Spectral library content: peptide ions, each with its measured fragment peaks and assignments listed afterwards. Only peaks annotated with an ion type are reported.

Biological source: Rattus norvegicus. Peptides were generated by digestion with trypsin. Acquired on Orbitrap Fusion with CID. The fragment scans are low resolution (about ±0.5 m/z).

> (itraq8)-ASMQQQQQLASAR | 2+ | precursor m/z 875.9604
333.18	13	y3
376.25	57	b1
404.24	15	y4
517.39	13	y5
594.32	11	b3
645.41	18	y6
722.45	30	b4
773.44	19	y7
850.48	21	b5
867.45	100	precursor-H2O(2+)
901.49	28	y8
978.51	21	b6
1029.53	33	y9
1030.57	16	y9 M+1
1106.57	20	b7
1157.64	35	y10
1158.60	18	y10 M+1
1234.66	17	b8
1288.66	33	y11
1289.64	17	y11 M+1
1347.65	23	b9
1348.72	12	b9 M+1
1358.63	12	y12-NH3
1375.69	89	y12
1376.67	79	y12 M+1
1418.74	22	b10
1419.71	18	b10 M+1
Probability correct: 99%

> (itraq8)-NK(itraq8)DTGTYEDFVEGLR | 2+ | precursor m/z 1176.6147
720.48	100	y6
721.44	40	y6 M+1
835.52	20	y7
851.59	16	b2
966.65	91	b3
967.61	40	b3 M+1
1067.56	58	b4
1167.62	42	precursor-H2O(2+)
1285.66	15	y11
1386.74	82	y12
1387.74	66	y12 M+1
1501.78	11	y13
1502.75	11	y13 M+1
1517.91	15	b8
1632.91	53	b9
1633.74	27	b9 M+1
Probability correct: 99%